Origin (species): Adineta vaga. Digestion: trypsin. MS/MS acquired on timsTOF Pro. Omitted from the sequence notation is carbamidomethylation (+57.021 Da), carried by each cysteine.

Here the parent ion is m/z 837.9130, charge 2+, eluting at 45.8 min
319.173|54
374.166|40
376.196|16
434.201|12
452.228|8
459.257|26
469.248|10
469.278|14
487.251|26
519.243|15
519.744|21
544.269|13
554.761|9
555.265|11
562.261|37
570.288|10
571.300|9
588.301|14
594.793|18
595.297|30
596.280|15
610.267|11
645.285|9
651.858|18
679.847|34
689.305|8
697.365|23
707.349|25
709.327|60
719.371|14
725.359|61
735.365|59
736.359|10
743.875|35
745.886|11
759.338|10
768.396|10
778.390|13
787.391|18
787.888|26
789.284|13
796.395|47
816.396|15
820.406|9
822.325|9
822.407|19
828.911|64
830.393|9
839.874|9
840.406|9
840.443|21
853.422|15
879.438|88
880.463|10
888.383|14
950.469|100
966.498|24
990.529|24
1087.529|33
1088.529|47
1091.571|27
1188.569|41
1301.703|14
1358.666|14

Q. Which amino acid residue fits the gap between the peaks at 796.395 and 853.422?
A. Subtraction gives 57.027, which matches the residue mass of glycine (G) (57.021).

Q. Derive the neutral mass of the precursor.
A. 1673.811 Da, which is the difference m/z − 1.00728 multiplied by 2.

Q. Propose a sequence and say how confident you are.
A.
#1 TSQGITHAGIFGADGSR, 99%

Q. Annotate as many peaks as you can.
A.
950.469  y_10
879.438  y_9
828.911  p-H2O++
725.359  b_7
709.327  y_7
735.365  y_15-NH3++
319.173  y_3
796.395  b_8
1188.569  y_12
374.166  b_4
562.261  y_6
743.875  y_15++
679.847  y_14++
1087.529  y_11
459.257  a_5
487.251  b_5
787.888  y_16++ isotope
707.349  b_15++
966.498  b_10
697.365  a_7
822.407  y_8
594.793  y_12++
787.391  y_16++
853.422  b_9
588.301  b_6
1358.666  y_14
778.390  b_8-H2O
544.269  y_11++
434.201  y_4
469.248  b_5-H2O
768.396  a_8
570.288  b_6-H2O